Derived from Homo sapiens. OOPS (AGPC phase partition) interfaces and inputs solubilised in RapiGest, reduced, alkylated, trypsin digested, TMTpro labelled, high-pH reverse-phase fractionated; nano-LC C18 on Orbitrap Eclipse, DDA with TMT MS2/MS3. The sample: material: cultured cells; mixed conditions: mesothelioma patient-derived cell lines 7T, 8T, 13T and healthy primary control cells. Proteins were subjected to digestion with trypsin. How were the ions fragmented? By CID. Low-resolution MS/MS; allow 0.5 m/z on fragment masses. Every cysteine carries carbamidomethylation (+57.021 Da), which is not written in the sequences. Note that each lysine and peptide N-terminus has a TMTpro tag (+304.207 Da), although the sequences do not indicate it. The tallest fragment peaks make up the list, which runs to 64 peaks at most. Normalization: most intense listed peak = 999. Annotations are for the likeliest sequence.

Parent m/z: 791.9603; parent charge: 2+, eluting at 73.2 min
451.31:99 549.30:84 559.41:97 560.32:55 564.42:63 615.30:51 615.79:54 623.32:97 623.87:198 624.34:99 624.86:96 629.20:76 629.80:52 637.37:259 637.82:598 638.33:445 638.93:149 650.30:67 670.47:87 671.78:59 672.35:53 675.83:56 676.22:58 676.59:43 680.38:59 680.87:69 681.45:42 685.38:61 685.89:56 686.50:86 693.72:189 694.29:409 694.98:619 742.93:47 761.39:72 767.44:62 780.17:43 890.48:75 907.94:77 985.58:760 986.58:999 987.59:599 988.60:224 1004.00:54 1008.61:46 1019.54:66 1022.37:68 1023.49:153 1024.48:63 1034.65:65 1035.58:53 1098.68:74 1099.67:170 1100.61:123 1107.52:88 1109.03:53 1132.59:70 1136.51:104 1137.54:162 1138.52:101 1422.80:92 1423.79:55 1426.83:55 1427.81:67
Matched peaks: 451.31 is y1 +K; 564.42 is y2 +I; 693.72 is y3 +E; 1034.65 is y6 +LVE; 549.30 is b2 +ED; 761.39 is b4 +LV; 890.48 is b5 +E; 1019.54 is b6 +E; 1035.58 is y6 iso1
Candidate: EDLVEEIK (90%)
Elemental formula: C58[13C]14H121N11[15N]4O23
Monoisotopic mass: 1581.9111 Da
Precursor mass error: -3.2 ppm
Backbone bonds with an ion: 5 of 7
From protein: Histidine--tRNA ligase, cytoplasmic (HARS1, P12081)
Protein positions: 492-499
Observed mass: 1581.906 Da
Stretches of unproven order: E1-D2, L3-V4